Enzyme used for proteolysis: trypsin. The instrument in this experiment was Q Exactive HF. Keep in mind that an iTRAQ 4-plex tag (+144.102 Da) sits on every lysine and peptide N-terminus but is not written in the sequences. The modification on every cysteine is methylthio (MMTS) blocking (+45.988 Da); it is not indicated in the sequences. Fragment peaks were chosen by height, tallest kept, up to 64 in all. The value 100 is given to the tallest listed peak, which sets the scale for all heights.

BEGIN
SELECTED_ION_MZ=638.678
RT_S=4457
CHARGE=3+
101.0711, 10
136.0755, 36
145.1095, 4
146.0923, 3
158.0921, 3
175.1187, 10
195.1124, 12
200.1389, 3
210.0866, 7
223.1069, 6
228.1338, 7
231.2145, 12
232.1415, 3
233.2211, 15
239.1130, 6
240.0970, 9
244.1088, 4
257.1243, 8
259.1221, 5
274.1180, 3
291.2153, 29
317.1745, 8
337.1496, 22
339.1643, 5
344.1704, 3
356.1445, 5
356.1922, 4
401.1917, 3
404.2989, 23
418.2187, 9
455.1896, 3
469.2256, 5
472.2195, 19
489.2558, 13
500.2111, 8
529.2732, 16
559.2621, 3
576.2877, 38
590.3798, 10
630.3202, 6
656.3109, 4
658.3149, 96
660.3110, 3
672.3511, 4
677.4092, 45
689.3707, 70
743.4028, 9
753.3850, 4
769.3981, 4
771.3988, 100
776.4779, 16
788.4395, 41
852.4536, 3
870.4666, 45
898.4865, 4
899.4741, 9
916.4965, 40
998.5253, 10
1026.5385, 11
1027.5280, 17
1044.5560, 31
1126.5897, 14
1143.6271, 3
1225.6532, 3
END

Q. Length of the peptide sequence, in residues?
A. 16 residues long.

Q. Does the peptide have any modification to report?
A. Modifications to report: none.

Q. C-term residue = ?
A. Residue: arginine (R).

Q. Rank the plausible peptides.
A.
  SAPEELVQQVLSAGWR (very high)

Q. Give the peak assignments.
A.
| m/z | ion |
|---|---|
| 101.0711 | imm Q |
| 145.1095 | whole tag |
| 158.0921 | y1-NH3 |
| 175.1187 | y1 |
| 200.1389 | internal VQ-CO |
| 228.1338 | internal VQ |
| 232.1415 | b1 |
| 244.1088 | internal GW |
| 257.1243 | internal QQ |
| 344.1704 | y2-NH3 |
| 356.1445 | internal PEE |
| 356.1922 | internal VQQ |
| 401.1917 | y3-NH3 |
| 418.2187 | y3 |
| 469.2256 | internal PEEL |
| 489.2558 | y4 |
| 529.2732 | b4 |
| 559.2621 | y5-NH3 |
| 576.2877 | y5 |
| 630.3202 | a5 |
| 658.3149 | b5 |
| 672.3511 | y6-NH3 |
| 689.3707 | y6 |
| 743.4028 | a6 |
| 753.3850 | b6-H2O |
| 771.3988 | b6 |
| 788.4395 | y7 |
| 852.4536 | b7-H2O |
| 870.4666 | b7 |
| 898.4865 | y8-H2O |
| 899.4741 | y8-NH3 |
| 916.4965 | y8 |
| 998.5253 | b8 |
| 1026.5385 | y9-H2O |
| 1027.5280 | y9-NH3 |
| 1044.5560 | y9 |
| 1126.5897 | b9 |
| 1143.6271 | y10 |
| 1225.6532 | b10 |

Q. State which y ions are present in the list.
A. y1, y3, y4, y5, y6, y7, y8, y9 and y10.

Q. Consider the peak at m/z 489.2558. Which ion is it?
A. m/z 489.2558 is labelled y4, which refers to the last 4 residues (AGWR), charge 1+.